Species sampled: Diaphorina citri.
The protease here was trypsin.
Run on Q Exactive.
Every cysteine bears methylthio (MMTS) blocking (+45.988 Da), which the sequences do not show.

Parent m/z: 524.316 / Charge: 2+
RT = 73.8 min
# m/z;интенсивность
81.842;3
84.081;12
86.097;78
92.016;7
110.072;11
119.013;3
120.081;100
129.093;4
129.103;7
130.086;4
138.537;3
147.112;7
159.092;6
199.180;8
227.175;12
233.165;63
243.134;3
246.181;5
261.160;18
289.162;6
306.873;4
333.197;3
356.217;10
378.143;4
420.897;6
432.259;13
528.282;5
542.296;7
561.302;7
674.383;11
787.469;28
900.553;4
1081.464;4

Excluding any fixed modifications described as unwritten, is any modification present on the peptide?
Modifications to report: none.

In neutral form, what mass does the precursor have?
The value is 1046.617 Da, the product of (m/z − 1.00728) and 2.

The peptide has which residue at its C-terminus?
The residue is lysine (K).

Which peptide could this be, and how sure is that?
FLLLEWVK
Assignment confidence: 0.99
Not ruled out: n/a

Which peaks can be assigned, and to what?
147.112,y1
246.181,y2
432.259,y3
561.302,y4
674.383,y5
787.469,y6
900.553,y7
261.160,b2
129.103,y1-H2O
130.086,y1-NH3
233.165,a2
199.180,int. LL-CO
227.175,int. LL
243.134,int. LE
356.217,int. LLE
528.282,int. LEWV
542.296,int. LLEW
84.081,imm(K-NH3)
86.097,imm(L/I)
120.081,imm(F)
159.092,imm(W)

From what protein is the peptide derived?
Aldose reductase isoform X1 (LOC103524884, A0A1S3DUD6), residues 325 to 332.